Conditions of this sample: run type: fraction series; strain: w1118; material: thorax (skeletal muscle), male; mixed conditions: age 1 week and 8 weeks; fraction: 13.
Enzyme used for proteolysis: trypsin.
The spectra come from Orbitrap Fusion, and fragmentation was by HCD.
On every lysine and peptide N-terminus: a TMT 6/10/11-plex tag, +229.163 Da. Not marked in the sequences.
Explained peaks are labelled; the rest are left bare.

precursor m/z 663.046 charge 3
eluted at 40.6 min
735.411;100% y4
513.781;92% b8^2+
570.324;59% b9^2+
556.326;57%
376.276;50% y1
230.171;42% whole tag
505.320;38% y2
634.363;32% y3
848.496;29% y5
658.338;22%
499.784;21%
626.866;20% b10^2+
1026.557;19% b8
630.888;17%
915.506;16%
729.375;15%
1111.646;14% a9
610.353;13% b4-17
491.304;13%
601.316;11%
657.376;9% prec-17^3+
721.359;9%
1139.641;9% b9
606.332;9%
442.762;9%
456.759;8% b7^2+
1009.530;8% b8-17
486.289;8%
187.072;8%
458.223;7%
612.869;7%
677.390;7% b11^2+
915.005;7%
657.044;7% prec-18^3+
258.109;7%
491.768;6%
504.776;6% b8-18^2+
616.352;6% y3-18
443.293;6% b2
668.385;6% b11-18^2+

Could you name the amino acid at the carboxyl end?
K = lysine.

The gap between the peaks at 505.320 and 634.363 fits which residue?
The gap is 129.043, which matches glutamate (E), residue mass 129.043.

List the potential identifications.
1. GRPSPSTNLITEEK	99%

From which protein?
Uncharacterized protein, isoform T (CG3950, M9PDW8), residues 2322 to 2335; the same sequence is also encoded elsewhere (other genes: 2).

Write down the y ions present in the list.
y1, y2, y3, y4 and y5.